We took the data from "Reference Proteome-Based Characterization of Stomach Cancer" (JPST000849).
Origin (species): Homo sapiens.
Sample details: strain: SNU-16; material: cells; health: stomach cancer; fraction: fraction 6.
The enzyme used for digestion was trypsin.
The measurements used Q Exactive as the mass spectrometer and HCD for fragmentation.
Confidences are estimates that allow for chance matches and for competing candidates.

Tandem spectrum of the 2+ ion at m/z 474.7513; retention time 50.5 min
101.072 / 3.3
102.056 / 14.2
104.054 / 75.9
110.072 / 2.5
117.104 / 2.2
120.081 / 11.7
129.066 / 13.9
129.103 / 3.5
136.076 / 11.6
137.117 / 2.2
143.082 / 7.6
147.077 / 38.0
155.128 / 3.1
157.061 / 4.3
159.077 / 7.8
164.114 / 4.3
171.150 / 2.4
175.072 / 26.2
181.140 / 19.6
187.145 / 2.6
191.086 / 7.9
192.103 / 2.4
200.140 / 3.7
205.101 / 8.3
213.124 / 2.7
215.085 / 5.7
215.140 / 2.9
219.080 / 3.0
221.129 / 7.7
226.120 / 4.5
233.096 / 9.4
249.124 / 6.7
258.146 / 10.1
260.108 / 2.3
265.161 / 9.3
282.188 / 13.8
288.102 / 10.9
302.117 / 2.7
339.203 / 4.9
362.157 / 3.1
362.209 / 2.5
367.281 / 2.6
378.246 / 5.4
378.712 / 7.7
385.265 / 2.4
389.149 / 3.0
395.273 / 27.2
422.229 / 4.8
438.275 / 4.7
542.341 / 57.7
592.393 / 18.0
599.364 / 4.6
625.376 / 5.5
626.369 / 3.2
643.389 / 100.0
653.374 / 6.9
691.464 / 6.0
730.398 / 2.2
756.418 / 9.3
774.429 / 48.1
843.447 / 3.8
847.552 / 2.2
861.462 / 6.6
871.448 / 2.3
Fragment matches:
| m/z | ion |
|---|---|
| 104.05 | imm(M) |
| 120.08 | imm(F) |
| 147.08 | a2 |
| 157.06 | b2-H2O |
| 164.11 | y1-NH3 |
| 175.07 | b2 |
| 181.14 | y1 |
| 187.15 | int(LT-CO) |
| 191.09 | int(SM-CO) |
| 205.10 | int(MT-CO) |
| 215.09 | int(MT-H2O) |
| 215.14 | int(LT) |
| 219.08 | int(SM) |
| 221.13 | int(TF-CO) |
| 233.10 | int(MT) |
| 249.12 | int(TF) |
| 265.16 | y2-NH3 |
| 282.19 | y2 |
| 288.10 | b3-H2O |
| 362.21 | int(TFL) |
| 378.25 | y3-NH3 |
| 378.71 | y6-H2O++ |
| 389.15 | b4-H2O |
| 395.27 | y3 |
| 422.23 | y7-H2O++ |
| 542.34 | y4 |
| 625.38 | y5-H2O |
| 643.39 | y5 |
| 756.42 | y6-H2O |
| 774.43 | y6 |
| 843.45 | y7-H2O |
| 861.46 | y7 |
Proposed peptide: SSMTFLTR(+6), probability 0.99
Monoisotopic mass: 947.4842 Da
Source protein: RNA-splicing ligase RtcB homolog (RTCB, Q9Y3I0)